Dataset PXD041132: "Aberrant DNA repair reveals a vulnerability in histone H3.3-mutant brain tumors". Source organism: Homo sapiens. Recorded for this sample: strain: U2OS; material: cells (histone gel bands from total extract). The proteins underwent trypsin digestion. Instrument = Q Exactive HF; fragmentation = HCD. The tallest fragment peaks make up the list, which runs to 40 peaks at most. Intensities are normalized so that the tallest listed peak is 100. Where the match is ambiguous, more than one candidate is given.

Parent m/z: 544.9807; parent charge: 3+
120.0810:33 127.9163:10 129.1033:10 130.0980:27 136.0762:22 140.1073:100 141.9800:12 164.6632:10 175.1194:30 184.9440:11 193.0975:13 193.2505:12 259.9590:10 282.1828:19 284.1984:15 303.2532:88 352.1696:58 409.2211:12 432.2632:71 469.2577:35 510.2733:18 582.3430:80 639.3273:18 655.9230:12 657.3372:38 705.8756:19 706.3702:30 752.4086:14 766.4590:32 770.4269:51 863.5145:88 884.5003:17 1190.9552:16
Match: K[Propionyl]SHTFLPK[Propionyl]IFFR (confidence 0.60) or [Propionyl]-KSHTFLPK[Propionyl]IFFR (confidence 0.25)
The fragments leave the site open.
Protein match: 2',3'-cyclic-nucleotide 3'-phosphodiesterase (CNP, P09543)
Protein positions: 8-19
Protein's organism: Homo sapiens
Observed mass: 1631.920 Da
Fragment ions (first sequence): {"120.0810": "Imm-F", "175.1194": "y1", "282.1828": "int(PK[Propionyl])", "409.2211": "b3", "432.2632": "y6^2+", "469.2577": "y3", "510.2733": "b4", "582.3430": "y4", "639.3273": "b5-18", "657.3372": "b5", "752.4086": "b6-18", "766.4590": "y5", "770.4269": "b6", "863.5145": "y6"}